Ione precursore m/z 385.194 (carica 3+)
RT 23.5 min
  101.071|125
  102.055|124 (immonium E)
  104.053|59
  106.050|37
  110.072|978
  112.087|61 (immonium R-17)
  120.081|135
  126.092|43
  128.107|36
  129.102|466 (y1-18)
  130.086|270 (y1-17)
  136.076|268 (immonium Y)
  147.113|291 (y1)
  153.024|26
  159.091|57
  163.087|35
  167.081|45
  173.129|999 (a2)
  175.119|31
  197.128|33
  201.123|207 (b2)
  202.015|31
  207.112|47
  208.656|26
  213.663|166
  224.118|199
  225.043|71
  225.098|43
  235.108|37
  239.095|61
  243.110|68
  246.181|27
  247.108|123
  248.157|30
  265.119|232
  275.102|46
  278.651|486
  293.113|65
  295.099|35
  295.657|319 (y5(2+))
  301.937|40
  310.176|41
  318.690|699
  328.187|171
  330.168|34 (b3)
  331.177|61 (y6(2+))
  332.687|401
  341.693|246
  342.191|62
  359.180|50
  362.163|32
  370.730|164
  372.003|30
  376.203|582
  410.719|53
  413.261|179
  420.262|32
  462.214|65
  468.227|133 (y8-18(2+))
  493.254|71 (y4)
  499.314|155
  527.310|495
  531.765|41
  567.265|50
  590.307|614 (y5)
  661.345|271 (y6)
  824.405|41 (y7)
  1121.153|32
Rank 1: TVEYAPCRSK
Match probability: 0.99
Mods: none
Chemical formula: C49H80N14O16S
Calculated monoisotopic mass: 1152.5597 Da
Share of listed intensity explained: 37%
Order not shown by the fragments: T1-V2, C7-S9

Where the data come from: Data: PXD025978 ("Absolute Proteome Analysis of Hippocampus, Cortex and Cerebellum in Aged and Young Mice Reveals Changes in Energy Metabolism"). The sample is from Mus musculus. Experimental condition: strain: C57BL/10J; extract: SDS lysate, MED FASP LysC and trypsin digest. Digestion was done with trypsin. The fragmentation method was HCD, and the measurements were made on Q Exactive HF.